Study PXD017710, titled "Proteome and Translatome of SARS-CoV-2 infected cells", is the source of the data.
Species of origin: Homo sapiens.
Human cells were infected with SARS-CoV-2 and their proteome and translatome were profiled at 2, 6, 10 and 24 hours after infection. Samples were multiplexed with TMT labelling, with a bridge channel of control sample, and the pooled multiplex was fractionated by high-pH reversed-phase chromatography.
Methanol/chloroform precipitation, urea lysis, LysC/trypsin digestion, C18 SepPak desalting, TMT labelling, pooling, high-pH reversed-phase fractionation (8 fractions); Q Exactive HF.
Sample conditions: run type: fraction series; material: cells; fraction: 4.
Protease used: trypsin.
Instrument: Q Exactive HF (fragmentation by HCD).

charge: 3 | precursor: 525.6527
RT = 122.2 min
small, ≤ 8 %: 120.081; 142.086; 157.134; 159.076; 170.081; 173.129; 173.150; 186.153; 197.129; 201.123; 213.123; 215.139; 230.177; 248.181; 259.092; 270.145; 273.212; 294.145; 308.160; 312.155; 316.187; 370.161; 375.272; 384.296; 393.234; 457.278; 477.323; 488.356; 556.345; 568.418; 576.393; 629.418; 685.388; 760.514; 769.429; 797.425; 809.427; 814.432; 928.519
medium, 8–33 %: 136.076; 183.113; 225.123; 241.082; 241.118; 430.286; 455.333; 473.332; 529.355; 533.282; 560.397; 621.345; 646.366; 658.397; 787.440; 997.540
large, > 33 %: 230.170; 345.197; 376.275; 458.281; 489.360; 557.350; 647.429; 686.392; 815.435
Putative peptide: (tmt)-DIVEELSALK(tmt), 0.99
Monoisotopic mass: 1573.9333 Da
Source protein: Proliferation marker protein Ki-67 (MKI67, P46013)
Organism: Homo sapiens
Observed mass: 1573.936 Da
Residues the ladder does not order: none
Peaks accounted for: [(686.392, "b4"), (376.275, "y1"), (815.435, "b5"), (557.350, "b3"), (489.360, "y2"), (458.281, "b2"), (345.197, "b1"), (647.429, "y4"), (230.170, "cleaved tag"), (560.397, "y3"), (787.440, "a5"), (430.286, "a2"), (658.397, "a4"), (997.540, "b7-H2O"), (241.082, "internal-EE-H2O"), (529.355, "a3"), (183.113, "internal-LS-H2O"), (259.092, "internal-EE"), (928.519, "b6"), (159.076, "internal-SA"), (760.514, "y5"), (797.425, "b5-H2O"), (629.418, "y4-H2O"), (201.123, "internal-LS"), (173.129, "internal-LS-CO")]